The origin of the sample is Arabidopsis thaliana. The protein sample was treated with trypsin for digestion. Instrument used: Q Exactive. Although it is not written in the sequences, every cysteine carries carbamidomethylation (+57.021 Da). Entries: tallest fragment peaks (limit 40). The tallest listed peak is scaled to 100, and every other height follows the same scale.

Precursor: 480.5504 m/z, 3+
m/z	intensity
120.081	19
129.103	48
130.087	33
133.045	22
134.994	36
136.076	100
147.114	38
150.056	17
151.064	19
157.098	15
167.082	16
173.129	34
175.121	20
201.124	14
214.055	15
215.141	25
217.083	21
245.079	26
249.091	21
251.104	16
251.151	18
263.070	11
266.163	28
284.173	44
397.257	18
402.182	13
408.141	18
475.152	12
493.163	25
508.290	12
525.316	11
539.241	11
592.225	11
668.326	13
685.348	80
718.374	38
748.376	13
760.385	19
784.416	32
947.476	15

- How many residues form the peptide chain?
  It contains 11 residues.

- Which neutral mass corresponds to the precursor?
  In daltons, 1438.629, from (m/z − 1.00728) × 3.

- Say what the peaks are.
  147.11 is y1, 284.17 is y2, 397.26 is y3, 525.32 is y4, 685.35 is y5, 784.42 is y6, 947.48 is y7, 249.09 is b2, 493.16 is b4, 129.10 is y1-H2O, 130.09 is y1-NH3, 266.16 is y2-H2O, 508.29 is y4-NH3, 668.33 is y5-NH3, 475.15 is b4-H2O, 592.23 is b5-CH4SO, 217.08 is internal DE-CO, 245.08 is internal DE, 251.15 is internal LH, 263.07 is internal M[+15.9949]D, 402.18 is internal CQL, 408.14 is internal DEY, 539.24 is internal CQLH, 133.05 is imm C(cam), 136.08 is imm Y

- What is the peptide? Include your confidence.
  TM[+15.9949]DEYVCQLHK
ID confidence: secure

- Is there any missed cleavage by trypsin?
  No site was missed.

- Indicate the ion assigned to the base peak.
  The peak at m/z 136.076 is the ion imm Y, which here means the immonium ion of tyrosine.

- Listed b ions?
  b2 and b4.